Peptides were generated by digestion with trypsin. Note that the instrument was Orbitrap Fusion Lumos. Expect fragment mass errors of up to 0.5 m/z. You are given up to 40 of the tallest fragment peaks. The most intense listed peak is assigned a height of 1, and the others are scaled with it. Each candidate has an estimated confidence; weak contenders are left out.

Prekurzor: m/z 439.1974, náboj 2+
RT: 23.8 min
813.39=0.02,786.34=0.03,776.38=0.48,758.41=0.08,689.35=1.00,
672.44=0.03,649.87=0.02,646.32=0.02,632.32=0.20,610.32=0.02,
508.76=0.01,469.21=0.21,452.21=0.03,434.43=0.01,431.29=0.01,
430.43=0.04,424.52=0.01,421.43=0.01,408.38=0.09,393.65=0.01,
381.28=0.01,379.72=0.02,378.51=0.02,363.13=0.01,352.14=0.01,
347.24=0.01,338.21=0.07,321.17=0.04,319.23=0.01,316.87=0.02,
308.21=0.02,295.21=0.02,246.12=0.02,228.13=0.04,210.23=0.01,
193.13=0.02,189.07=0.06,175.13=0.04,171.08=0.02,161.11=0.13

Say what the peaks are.
m/z 175.13: y1
m/z 338.21: y2
m/z 469.21: y3
m/z 632.32: y4
m/z 316.87: y4++
m/z 689.35: y5
m/z 776.38: y6
m/z 189.07: b2
m/z 321.17: y2-NH3
m/z 452.21: y3-NH3
m/z 672.44: y5-NH3
m/z 758.41: y6-H2O
m/z 379.72: y6-H2O++
m/z 171.08: b2-H2O
m/z 228.13: b3-H2O
m/z 161.11: a2
m/z 430.43: p-H2O++

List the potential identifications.
1. TSGYMYR (prob. 99%)

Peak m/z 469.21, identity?
The annotation at m/z 469.21 is y3, which stands for the last 3 residues (MYR), charge 1+.

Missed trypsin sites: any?
It has none.